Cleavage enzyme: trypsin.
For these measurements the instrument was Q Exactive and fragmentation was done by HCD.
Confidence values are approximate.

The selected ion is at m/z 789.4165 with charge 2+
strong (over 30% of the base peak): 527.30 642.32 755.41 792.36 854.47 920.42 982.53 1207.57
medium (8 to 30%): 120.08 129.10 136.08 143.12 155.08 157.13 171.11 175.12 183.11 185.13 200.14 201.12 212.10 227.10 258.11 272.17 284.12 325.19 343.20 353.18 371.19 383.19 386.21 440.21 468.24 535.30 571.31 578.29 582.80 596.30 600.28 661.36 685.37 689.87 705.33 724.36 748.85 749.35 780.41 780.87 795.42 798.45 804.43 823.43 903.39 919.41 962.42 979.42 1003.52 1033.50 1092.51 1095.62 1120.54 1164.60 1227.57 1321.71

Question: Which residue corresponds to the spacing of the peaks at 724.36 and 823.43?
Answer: Observed 99.07, residue mass 99.07, matched to valine (V).

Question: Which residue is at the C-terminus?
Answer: R, arginine.

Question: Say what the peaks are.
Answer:
175.12: y(1) +R
527.30: y(5)
642.32: y(6) +D
755.41: y(7) +I
854.47: y(8) +V
982.53: y(9) +Q
1095.62: y(10) +L
1321.71: y(12) +PE
661.36: y(12)(2+)
689.87: y(13)(2+) +G
596.30: b(7)
724.36: b(8) +Q
823.43: b(9) +V
578.29: b(7)-18
780.41: parent-18(2+)
284.12: int. GPE
353.18: int. PSPA
468.24: int. PELQ

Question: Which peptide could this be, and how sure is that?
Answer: GAAGPELQVIDPSPAR [0.99]
Looks chimeric with: EAGLSSIQSGFDNPR [z=2] - b(3) 258.11, y(2) 272.17, b(4) 371.19, y(3) 386.21, y(6) 705.33, y(7) 792.36, y(8) 920.42, y(9) 1033.50, y(10) 1120.54, y(11) 1207.57